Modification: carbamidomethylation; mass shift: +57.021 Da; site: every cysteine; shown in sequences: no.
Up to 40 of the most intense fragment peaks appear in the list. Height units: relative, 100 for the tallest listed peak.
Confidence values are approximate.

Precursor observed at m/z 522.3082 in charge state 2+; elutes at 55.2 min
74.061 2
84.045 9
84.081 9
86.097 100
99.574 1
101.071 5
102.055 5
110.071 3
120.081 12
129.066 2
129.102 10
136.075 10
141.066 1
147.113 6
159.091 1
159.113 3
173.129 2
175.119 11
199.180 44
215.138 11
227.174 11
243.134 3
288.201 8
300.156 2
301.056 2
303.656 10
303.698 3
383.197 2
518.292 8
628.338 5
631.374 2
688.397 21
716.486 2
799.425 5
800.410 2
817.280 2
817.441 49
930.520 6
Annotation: {"175.119": "y1 +R", "288.201": "y2 +L", "518.292": "y4 +TE", "631.374": "y5 +I", "688.397": "y6 +G", "817.441": "y7 +E", "930.520": "y8 +I", "227.174": "b2 +II", "799.425": "y7-H2O", "800.410": "y7-NH3", "199.180": "a2", "215.138": "internal IT", "243.134": "internal IE", "300.156": "internal IEG", "74.061": "imm(T)", "84.045": "imm(E-H2O)", "86.097": "imm(L/I)", "102.055": "imm(E)"}
Sequence: IIEGITELR (confidence 99%)
Chemical formula: C46H82N12O15
Theoretical neutral mass: 1042.6023 Da
Precursor mass error: -0.4 ppm
Explained intensity: 77%
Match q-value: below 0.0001
Protein: D-alanyl carrier protein (dltC, O70055)
Observed mass: 1042.602 Da
Residues the ladder does not order: T6-E7

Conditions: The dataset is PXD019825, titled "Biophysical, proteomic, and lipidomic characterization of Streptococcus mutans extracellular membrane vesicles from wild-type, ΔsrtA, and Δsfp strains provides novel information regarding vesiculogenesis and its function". The material is from Streptococcus mutans serotype C. Recorded for this sample: material: cytoplasmic membrane; medium: Terleckyj defined medium; genotype: wild type. For digestion, trypsin was used. Data acquired on Q Exactive HF.